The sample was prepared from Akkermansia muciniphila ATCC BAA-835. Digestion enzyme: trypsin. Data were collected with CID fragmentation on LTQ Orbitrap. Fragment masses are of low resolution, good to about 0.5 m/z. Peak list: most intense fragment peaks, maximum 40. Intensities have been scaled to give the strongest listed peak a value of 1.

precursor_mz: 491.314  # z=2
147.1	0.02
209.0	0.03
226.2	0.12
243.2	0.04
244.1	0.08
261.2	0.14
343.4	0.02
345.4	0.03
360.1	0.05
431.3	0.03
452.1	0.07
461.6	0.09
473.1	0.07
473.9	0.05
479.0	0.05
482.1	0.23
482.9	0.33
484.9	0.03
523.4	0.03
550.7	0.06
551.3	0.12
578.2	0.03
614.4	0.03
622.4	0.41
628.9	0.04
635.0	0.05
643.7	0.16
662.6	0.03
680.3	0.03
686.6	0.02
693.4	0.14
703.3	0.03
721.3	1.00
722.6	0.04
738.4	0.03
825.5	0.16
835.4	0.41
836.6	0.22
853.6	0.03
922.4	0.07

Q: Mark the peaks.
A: y1 147.1 | y2 261.2 | y3 360.1 | y4 431.3 | y8 825.5 | b4 452.1 | b5 551.3 | b6 622.4 | b7 721.3 | b8 835.4 | y2-H2O 243.2 | y2-NH3 244.1 | b7-H2O 703.3 | a2 226.2 | a7 693.4 | precursor-H2O++ 482.1

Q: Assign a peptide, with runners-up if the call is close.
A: RPVVVAVNK, probability 99%